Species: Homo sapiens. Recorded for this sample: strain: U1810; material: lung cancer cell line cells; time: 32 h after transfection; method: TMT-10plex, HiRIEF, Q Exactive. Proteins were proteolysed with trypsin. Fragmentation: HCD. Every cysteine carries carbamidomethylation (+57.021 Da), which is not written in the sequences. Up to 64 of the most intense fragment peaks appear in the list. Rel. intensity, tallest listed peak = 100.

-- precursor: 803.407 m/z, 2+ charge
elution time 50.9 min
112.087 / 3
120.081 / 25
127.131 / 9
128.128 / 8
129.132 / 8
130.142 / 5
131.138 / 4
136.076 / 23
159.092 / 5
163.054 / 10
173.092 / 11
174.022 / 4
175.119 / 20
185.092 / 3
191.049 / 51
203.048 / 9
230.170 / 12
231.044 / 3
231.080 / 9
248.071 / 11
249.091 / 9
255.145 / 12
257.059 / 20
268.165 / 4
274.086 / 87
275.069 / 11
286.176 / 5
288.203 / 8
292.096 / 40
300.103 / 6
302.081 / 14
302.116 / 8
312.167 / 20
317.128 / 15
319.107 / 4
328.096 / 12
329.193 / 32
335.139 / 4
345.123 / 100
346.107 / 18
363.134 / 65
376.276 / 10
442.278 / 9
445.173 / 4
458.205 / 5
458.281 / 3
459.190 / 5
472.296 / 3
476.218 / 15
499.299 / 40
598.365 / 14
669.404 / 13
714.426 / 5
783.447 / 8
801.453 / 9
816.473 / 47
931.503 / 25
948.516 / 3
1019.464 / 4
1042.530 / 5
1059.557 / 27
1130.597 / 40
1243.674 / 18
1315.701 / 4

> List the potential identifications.
(carb)-M(ox)TALAQDFAVGLGPR
Confidence in the match: very high, 99%

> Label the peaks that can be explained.
imm. R-NH3	112.087
imm. F	120.081
a1	163.054
int. TA	173.092
y1	175.119
b1	191.049
y2-NH3	255.145
int. LGP	268.165
b2-H2O	274.086
int. TAL	286.176
b2	292.096
y3-NH3	312.167
y3	329.193
a3	335.139
b3-H2O	345.123
b3	363.134
y4	442.278
b4-H2O	458.205
b4	476.218
y5	499.299
y6	598.365
y7	669.404
y8	816.473
y9	931.503
y10-NH3	1042.530
y10	1059.557
y11	1130.597
y12	1243.674

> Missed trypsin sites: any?
Zero.